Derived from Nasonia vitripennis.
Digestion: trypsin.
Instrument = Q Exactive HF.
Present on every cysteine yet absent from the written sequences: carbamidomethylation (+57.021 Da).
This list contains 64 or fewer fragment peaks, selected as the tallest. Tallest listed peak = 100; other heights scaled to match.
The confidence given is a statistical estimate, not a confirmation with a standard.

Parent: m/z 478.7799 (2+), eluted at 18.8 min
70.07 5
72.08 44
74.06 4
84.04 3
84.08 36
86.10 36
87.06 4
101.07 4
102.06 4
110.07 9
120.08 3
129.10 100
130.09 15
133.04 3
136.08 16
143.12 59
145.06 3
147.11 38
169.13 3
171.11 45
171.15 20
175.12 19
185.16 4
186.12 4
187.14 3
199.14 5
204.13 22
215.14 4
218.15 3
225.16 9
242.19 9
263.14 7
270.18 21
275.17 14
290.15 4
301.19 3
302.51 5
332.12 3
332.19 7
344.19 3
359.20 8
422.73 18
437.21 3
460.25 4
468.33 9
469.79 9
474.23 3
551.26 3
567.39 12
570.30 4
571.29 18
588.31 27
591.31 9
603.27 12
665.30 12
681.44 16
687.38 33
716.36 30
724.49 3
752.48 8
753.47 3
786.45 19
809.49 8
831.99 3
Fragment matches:
147.11,y1 +K
218.15,y2 +A
275.17,y3 +G
332.19,y4 +G
460.25,y5 +Q
588.31,y6 +Q
687.38,y7 +V
344.19,y7(2+)
786.45,y8 +V
171.11,b2 +GI
270.18,b3 +V
129.10,y1-18
130.09,y1-17
571.29,y6-17
143.12,a2
242.19,a3
171.15,internal VV-28
199.14,internal VV
72.08,imm(V)
84.04,imm(Q-17)
84.08,imm(K-17)
86.10,imm(L/I)
101.07,imm(Q)
Call: GIVVQQGGAK
Est. probability: 0.99
Chemical formula: C41H73N13O13; Mass error: +0.2 ppm; Intensity explained: 64%; Bond coverage: 8 of 9; Source protein: UNC-45/Cro1/She4 central domain-containing protein (A0A7M7G5Z9); Location: 663-672; Organism: Nasonia vitripennis; Observed mass: 955.545 Da; Order not shown by the fragments: G1-I2